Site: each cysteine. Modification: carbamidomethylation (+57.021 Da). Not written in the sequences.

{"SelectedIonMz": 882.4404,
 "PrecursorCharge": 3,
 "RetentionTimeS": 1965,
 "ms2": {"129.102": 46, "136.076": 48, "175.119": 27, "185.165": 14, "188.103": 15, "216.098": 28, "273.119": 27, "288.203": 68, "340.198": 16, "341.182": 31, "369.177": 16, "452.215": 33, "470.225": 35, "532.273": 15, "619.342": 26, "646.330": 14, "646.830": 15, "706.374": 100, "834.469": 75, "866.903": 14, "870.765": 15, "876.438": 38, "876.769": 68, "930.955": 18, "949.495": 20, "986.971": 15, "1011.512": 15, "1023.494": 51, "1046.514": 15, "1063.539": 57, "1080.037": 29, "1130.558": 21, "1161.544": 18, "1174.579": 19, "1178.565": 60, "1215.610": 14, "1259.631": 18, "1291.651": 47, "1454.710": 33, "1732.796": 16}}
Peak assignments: {"immonium Y": 136.076, "y1": 175.119, "a2": 188.103, "b2": 216.098, "b3": 273.119, "y2": 288.203, "b4-NH3": 369.177, "b5-NH3": 470.225, "y9^2": 532.273, "y5": 619.342, "y11^2": 646.330, "y11^2+i": 646.830, "y6": 706.374, "y7": 834.469, "y14^2": 866.903, "p-H2O^3": 876.438, "p-NH3^3": 876.769, "y15^2": 930.955, "y8": 949.495, "b10-NH3": 1011.512, "y17^2": 1023.494, "y9-NH3": 1046.514, "y9": 1063.539, "y18^2": 1080.037, "y19^2": 1130.558, "y10-NH3": 1161.544, "b11-NH3": 1174.579, "y10": 1178.565, "y21^2": 1215.610, "y11": 1291.651, "y12": 1454.710, "y14": 1732.796}
Proposed sequence: QSGLTLGQKDYYLDNDKSTTEIR
How sure: 99%
Also possible: none found
Modifications: none; Precursor mass error: +0.5 ppm; Backbone bonds with an ion: 17 of 22; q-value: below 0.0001; Measured neutral mass: 2644.299 Da; Residues the ladder does not order: Q1-S2, G7-Q8, D10-Y11, T19-E21

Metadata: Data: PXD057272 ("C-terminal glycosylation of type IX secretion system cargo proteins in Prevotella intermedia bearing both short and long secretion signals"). In terms of species, the sample is from Prevotella intermedia ATCC 25611 = DSM 20706. The sample: strain: ATCC 25611; medium: brain-heart infusion and tryptic soy broth with hemin, vitamin K and cysteine; time: 24 h growth. Cleavage enzyme: trypsin. The mass spectrometer was Orbitrap Fusion Lumos.